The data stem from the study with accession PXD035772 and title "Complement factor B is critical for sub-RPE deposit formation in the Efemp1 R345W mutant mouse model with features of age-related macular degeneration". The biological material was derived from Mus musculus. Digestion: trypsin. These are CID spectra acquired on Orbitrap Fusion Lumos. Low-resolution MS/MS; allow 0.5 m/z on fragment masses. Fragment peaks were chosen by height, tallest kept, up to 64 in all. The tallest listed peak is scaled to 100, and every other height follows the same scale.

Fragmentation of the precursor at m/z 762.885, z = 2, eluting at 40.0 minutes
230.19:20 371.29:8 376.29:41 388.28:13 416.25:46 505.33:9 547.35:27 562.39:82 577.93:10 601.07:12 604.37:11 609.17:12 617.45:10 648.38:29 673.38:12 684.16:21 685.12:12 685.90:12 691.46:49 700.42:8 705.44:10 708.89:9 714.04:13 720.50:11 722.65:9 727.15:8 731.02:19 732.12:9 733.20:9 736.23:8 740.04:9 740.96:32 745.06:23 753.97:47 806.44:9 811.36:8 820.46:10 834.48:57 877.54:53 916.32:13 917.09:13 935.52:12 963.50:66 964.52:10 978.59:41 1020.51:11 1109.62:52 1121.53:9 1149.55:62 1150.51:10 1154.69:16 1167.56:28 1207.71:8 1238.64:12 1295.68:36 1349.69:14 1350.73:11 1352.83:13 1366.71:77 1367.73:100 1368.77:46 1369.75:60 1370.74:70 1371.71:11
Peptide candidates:
  (tmt)-GEMTGEEGEK(tmt) 99%
Elemental formula: C57[13C]8H107N13[15N]2O24S | Intensity explained: 49% | Bonds covered: 9 of 9 | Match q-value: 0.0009 | From protein: Sodium/potassium/calcium exchanger 1 (Slc24a1, Q91WD8) | Location: 720-729 | Species: Mus musculus | Neutral mass: 1523.755 Da | Order taken from the database: none
Peak assignments:
- 376.29: y1
- 505.33: y2
- 562.39: y3
- 691.46: y4
- 820.46: y5
- 877.54: y6
- 978.59: y7
- 1109.62: y8
- 1238.64: y9
- 416.25: b2
- 547.35: b3
- 648.38: b4
- 705.44: b5
- 834.48: b6
- 963.50: b7
- 1020.51: b8
- 1149.55: b9
- 673.38: y4-H2O
- 388.28: a2
- 806.44: a6
- 935.52: a7
- 1121.53: a9
- 753.97: precursor-H2O++
- 964.52: b7 isotope
- 1150.51: b9 isotope